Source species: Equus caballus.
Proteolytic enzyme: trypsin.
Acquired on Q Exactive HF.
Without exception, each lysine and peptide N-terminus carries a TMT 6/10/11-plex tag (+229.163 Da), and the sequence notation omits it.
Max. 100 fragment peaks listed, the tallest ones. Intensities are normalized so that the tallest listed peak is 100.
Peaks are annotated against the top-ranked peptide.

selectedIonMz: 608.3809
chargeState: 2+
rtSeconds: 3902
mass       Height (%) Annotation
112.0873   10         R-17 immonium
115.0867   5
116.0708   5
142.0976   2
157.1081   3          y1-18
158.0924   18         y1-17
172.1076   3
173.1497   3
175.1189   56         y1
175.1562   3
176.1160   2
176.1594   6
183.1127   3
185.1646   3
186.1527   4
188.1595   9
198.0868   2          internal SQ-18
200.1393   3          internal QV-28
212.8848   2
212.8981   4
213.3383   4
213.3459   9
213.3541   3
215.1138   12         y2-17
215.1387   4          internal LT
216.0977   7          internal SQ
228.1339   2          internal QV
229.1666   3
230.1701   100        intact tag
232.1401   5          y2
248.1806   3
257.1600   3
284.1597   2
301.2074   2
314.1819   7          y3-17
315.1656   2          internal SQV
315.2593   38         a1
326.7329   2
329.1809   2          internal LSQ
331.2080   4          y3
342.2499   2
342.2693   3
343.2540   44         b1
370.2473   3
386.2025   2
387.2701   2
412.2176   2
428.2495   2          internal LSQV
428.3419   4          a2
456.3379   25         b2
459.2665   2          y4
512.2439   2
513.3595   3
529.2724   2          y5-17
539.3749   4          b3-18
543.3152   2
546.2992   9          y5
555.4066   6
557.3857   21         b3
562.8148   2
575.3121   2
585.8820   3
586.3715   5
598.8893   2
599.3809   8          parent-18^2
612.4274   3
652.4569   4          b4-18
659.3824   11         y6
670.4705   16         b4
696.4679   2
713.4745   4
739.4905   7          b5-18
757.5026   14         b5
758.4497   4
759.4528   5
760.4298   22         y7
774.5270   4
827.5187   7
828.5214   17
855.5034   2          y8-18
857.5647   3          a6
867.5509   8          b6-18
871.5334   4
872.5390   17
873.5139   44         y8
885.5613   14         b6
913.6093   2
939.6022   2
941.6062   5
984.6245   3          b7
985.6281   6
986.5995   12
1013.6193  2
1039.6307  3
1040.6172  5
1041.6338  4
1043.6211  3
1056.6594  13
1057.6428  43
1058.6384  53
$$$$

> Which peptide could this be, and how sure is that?
ILTLSQVGR
Est. probability: 99%
Another precursor seems to contribute: ILVGTNLVR (2+, m/z 607.39): 387.27 -> y3 | 555.41 -> b3 | 612.43 -> b4 | 713.47 -> b5 | 758.45 -> y7 | 827.52 -> b6 | 871.53 -> y8